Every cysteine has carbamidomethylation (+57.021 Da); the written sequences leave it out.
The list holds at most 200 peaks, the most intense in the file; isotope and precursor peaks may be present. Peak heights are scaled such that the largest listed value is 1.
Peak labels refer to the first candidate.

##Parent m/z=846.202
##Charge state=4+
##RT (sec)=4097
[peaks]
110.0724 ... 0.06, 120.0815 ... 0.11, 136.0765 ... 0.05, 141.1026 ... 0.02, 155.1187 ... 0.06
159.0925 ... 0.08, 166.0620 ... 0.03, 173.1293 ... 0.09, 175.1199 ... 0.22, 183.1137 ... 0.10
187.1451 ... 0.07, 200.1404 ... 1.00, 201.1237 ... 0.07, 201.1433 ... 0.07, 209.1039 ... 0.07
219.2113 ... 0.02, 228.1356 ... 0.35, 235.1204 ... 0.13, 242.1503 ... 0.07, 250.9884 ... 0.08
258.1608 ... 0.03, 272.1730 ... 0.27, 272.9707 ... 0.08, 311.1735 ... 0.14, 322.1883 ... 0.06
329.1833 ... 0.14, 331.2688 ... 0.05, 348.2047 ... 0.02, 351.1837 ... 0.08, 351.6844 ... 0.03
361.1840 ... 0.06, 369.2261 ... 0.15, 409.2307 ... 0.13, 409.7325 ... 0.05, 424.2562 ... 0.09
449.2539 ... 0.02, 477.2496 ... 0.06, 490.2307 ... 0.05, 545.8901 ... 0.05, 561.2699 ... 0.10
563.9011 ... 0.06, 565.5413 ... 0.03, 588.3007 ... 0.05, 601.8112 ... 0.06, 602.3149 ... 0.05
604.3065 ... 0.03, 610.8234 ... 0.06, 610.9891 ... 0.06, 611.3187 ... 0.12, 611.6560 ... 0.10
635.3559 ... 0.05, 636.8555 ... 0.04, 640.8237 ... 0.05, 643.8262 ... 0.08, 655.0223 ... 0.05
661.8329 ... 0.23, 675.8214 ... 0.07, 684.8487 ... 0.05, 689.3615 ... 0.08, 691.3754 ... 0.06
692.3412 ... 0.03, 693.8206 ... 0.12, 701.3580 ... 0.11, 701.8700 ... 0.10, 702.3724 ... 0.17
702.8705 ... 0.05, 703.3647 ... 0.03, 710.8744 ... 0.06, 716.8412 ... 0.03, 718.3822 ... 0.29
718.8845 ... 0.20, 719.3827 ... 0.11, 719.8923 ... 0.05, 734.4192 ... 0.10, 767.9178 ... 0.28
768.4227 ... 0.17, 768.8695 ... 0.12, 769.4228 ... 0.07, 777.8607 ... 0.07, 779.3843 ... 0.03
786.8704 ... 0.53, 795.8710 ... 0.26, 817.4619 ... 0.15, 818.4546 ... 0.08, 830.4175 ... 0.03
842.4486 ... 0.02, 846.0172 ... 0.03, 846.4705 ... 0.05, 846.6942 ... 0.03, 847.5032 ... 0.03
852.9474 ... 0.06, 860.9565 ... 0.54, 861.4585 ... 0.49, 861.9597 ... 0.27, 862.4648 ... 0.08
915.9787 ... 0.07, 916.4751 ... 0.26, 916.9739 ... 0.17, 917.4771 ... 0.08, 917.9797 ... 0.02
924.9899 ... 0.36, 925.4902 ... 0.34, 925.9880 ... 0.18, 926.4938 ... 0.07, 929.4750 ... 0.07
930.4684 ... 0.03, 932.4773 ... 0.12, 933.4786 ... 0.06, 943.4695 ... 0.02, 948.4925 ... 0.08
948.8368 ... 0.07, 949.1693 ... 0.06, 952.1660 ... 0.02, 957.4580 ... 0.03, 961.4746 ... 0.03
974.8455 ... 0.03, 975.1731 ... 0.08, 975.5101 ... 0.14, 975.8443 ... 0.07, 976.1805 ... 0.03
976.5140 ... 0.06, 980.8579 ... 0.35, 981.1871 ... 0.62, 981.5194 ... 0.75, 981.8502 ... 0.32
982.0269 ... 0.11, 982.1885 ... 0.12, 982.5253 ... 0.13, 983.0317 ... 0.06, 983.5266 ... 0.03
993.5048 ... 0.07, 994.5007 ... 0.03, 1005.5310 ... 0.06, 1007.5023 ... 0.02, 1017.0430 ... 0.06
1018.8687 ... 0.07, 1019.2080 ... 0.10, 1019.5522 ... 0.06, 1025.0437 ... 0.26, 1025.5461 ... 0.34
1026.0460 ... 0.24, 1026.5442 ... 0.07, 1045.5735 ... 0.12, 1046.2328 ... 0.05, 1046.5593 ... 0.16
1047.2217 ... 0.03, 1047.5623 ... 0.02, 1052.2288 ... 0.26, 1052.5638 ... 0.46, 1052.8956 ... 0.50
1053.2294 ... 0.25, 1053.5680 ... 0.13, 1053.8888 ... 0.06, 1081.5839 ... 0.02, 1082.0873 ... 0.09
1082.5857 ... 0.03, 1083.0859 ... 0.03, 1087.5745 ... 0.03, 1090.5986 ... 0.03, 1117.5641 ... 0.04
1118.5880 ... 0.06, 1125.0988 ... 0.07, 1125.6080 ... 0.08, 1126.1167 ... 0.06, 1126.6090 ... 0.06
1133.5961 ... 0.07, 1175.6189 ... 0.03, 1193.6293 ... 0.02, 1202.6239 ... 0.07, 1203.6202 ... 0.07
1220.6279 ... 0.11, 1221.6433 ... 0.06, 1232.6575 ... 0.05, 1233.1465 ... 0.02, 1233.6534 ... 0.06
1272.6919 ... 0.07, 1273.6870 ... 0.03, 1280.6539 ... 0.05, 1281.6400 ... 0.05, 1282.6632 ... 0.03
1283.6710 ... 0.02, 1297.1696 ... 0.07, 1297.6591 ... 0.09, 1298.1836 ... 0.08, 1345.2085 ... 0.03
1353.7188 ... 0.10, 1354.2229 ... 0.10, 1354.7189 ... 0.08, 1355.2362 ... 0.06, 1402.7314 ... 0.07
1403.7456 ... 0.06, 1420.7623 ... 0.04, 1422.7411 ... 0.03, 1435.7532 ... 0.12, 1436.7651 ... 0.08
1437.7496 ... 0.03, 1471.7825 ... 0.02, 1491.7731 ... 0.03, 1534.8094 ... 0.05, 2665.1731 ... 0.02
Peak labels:
- y1, 175.1199
- y3, 361.1840
- y4, 490.2307
- y5, 561.2699
- y6, 689.3615
- y7, 817.4619
- y7 2+, 409.2307
- y8, 932.4773
- y9, 1045.5735
- y11, 1272.6919
- y11 2+, 636.8555
- y12, 1435.7532
- y12 2+, 718.3822
- y13, 1534.8094
- y13 2+, 767.9178
- y14 2+, 860.9565
- y15 2+, 924.9899
- y17 2+, 1025.0437
- y18 2+, 1081.5839
- y19 2+, 1125.0988
- y21 2+, 1232.6575
- y22 2+, 1297.1696
- y23 2+, 1353.7188
- y24 3+, 948.4925
- y25 3+, 980.8579
- y27 3+, 1052.2288
- b2, 228.1356
- b3, 329.1833
- b9, 1005.5310
- b10, 1133.5961
- b11, 1220.6279
- b11 2+, 610.8234
- b13, 1420.7623
- b13 2+, 710.8744
- y15-NH3 2+, 916.4751
- y23-NH3 2+, 1345.2085
- b3-H2O, 311.1735
- b4-H2O, 424.2562
- b11-H2O, 1202.6239
- b11-H2O 2+, 601.8112
- b13-H2O, 1402.7314
- b13-H2O 2+, 701.8700
- b13-NH3 2+, 702.3724
- b16-NH3 2+, 915.9787
- b18-H2O 2+, 1046.5593
- a2, 200.1404
- int(SL-CO), 173.1293
- int(SL-H2O), 183.1137
- int(SL), 201.1237
- int(PH), 235.1204
- int(IQ), 242.1503
- int(LPH), 348.2047
- int(TLPH), 449.2539
- int(PHLE), 477.2496
- int(PHLESQ), 692.3412
- immonium H, 110.0724
- immonium Y, 136.0765
- immonium W, 159.0925
- a2 isotope, 201.1433
- y7 2+ isotope, 409.7325
- b11-H2O 2+ isotope, 602.3149
- b13-NH3 2+ isotope, 702.8705
- y12 2+ isotope, 718.8845
- y12 2+ 2nd isotope, 719.3827
- y13 2+ isotope, 768.4227
- y14 2+ isotope, 861.4585
- y14 2+ 2nd isotope, 861.9597
- y14 2+ 3rd isotope, 862.4648
- y15-NH3 2+ isotope, 916.9739
- y15-NH3 2+ 2nd isotope, 917.4771
- y15-NH3 2+ 3rd isotope, 917.9797
- y15 2+ isotope, 925.4902
- y15 2+ 2nd isotope, 925.9880
- y15 2+ 3rd isotope, 926.4938
- y8 isotope, 933.4786
- y25 3+ isotope, 981.1871
- y25 3+ 2nd isotope, 981.5194
- y25 3+ 3rd isotope, 981.8502
- y17 2+ isotope, 1025.5461
- y17 2+ 2nd isotope, 1026.0460
- y17 2+ 3rd isotope, 1026.5442
- y27 3+ isotope, 1052.5638
- y27 3+ 2nd isotope, 1052.8956
- y27 3+ 3rd isotope, 1053.2294
- y19 2+ isotope, 1125.6080
- y19 2+ 2nd isotope, 1126.1167
- y19 2+ 3rd isotope, 1126.6090
- b11-H2O isotope, 1203.6202
- y11 isotope, 1273.6870
- y23 2+ isotope, 1354.2229
- y23 2+ 2nd isotope, 1354.7189
- b13-H2O isotope, 1403.7456
- y12 isotope, 1436.7651
ID: NITLPHLESQSLSIQWVYNILDKKAEADR
Assignment confidence: 0.99
Modifications: none
Molecular formula: C151H241N41O47
From protein: m7GpppX diphosphatase (DCPS, Q96C86)
Taxon: Homo sapiens
Measured neutral mass: 3380.779 Da

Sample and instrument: The sample material stems from Homo sapiens. For digestion, trypsin was used. Spectra were acquired by HCD fragmentation.